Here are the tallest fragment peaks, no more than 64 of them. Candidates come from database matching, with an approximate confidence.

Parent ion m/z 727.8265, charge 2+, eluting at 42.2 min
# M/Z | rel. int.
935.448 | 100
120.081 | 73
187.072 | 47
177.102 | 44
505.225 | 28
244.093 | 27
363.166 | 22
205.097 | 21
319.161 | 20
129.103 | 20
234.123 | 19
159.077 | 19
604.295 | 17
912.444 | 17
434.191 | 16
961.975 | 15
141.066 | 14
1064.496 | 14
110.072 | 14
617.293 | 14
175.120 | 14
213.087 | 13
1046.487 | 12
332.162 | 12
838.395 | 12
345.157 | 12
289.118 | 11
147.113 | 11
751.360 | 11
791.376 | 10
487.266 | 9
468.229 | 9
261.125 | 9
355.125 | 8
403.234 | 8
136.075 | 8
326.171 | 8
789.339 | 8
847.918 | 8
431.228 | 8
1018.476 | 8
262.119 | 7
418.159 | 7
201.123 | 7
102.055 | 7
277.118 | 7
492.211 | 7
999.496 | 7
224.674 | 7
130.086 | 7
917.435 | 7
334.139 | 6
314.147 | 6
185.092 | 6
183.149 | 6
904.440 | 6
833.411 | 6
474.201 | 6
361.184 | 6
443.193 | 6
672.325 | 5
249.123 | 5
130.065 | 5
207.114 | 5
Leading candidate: GEGFEPSFVADGDK (high)
PTMs: none
Elemental formula: C64H91N15O24
Theoretical neutral mass: 1453.6361 Da
Explained intensity: 64%
Bond coverage: 11 of 13
Protein match: DNA-binding response regulator MtrA (mtrA, A0ABY6I871)
Protein positions: 24-37
Species: Streptomyces peucetius
Neutral mass: 1453.638 Da
Annotated peaks:
147.11 → y1
319.16 → y3
434.19 → y4
505.23 → y5
604.30 → y6
751.36 → y7
838.40 → y8
935.45 → y9
468.23 → y9²⁺
1064.50 → y10
187.07 → b2
244.09 → b3
129.10 → y1-H2O
130.09 → y1-NH3
917.44 → y9-H2O
1046.49 → y10-H2O
159.08 → a2
177.10 → internal GF-CO
185.09 → internal PS
205.10 → internal GF
249.12 → internal FE-CO
277.12 → internal FE
332.16 → internal PSF
334.14 → internal EGF
431.23 → internal PSFV
617.29 → internal PSFVAD
102.06 → imm(E)
120.08 → imm(F)

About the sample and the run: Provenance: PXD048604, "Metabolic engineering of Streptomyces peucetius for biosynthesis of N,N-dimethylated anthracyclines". Sample species: Streptomyces peucetius subsp. caesius. The proteins underwent trypsin digestion. Instrument = Q Exactive HF; fragmentation = HCD.